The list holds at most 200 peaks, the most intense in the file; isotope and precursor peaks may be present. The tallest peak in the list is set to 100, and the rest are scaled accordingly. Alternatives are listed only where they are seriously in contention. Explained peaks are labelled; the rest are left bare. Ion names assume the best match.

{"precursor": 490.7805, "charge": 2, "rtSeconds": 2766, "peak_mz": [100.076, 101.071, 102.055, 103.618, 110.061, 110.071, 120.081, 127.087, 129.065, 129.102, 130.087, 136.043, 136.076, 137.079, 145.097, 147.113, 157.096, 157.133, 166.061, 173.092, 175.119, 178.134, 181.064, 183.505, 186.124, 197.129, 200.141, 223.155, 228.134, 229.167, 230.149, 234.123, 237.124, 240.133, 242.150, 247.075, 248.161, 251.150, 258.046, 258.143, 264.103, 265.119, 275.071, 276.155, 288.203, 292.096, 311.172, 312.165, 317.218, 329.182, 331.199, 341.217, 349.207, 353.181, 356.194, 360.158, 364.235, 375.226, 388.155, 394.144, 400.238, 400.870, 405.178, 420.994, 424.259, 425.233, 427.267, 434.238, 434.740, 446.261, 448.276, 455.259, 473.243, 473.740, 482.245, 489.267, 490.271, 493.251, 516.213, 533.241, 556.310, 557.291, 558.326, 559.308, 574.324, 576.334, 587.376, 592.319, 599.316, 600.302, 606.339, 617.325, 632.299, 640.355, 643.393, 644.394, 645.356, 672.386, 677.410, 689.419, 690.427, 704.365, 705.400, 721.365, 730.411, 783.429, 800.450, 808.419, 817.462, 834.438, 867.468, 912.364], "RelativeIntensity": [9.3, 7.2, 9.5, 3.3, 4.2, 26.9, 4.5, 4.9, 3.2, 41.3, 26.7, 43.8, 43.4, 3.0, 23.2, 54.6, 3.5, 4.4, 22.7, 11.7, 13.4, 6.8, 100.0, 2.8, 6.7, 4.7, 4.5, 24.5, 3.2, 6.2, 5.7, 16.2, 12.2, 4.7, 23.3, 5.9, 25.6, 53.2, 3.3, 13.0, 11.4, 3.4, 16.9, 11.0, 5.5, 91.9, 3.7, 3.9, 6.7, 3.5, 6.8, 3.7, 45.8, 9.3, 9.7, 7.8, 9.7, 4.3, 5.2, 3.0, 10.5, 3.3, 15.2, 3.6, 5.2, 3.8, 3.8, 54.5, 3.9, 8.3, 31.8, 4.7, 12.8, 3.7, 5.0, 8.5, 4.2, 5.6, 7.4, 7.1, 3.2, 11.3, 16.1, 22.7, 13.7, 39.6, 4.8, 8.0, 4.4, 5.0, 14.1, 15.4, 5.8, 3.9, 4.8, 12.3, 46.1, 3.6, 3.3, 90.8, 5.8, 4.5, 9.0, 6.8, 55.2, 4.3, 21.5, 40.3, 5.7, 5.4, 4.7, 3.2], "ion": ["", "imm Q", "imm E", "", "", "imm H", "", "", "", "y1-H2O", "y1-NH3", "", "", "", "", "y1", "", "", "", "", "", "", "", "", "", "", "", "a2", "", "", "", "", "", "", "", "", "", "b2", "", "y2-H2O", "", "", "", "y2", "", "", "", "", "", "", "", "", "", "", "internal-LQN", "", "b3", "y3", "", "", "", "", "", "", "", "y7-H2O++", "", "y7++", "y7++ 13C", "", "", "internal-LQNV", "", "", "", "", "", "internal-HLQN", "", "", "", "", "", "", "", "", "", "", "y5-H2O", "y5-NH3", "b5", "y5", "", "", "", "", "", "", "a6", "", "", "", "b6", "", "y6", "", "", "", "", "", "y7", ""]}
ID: LHLQNVEK 0.99
Mods: none
Chemical formula: C43H73N13O13
Precursor mass error: +1.4 ppm
Bond coverage: 6 of 7
Source protein: Mitochondrial inner membrane i-AAA protease supercomplex subunit MGR1 (MGR1, P25573)
Taxon: Saccharomyces cerevisiae
Observed mass: 979.546 Da
Residues whose order the peaks leave open: Q4-N5

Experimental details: The sample was taken from Saccharomyces cerevisiae. Sample conditions: material: mitochondria. Digestion enzyme: trypsin. Spectra from Orbitrap Exploris 480.